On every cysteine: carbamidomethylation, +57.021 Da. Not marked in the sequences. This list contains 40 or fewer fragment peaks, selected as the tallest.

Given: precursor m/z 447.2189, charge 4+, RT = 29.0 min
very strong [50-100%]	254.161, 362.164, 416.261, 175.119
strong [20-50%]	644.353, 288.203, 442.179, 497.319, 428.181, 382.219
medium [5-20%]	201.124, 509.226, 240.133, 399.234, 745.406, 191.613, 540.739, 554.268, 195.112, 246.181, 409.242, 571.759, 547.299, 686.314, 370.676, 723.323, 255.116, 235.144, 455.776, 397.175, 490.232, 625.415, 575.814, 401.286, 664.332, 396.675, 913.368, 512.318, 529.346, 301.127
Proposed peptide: RPQGDDDEKTPMQLR
Confidence in the match: very strong
Modifications: none
Chemical formula: C72H120N24O27S
Calculated mass: 1784.8475 Da
Mass error: -0.6 ppm
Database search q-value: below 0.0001
Protein's organism: Cupriavidus metallidurans
Order taken from the database: R1-P2, G4-D5, D6-E8
Matched peaks: 175.119: y1 | 191.613: b3²⁺ | 254.161: b2 | 288.203: y2 | 382.219: b3 | 399.234: y3-NH3 | 416.261: y3 | 547.299: y4 | 554.268: b5 | 571.759: b10²⁺ | 644.353: y5 | 745.406: y6 | 913.368: b8

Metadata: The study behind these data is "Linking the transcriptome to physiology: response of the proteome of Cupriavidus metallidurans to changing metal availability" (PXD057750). Taxonomy: Cupriavidus metallidurans CH34. Sample details: medium: Tris-buffered mineral salt medium with sodium gluconate. Digestion was done with trypsin. Run on Orbitrap Exploris 480, fragmented with HCD.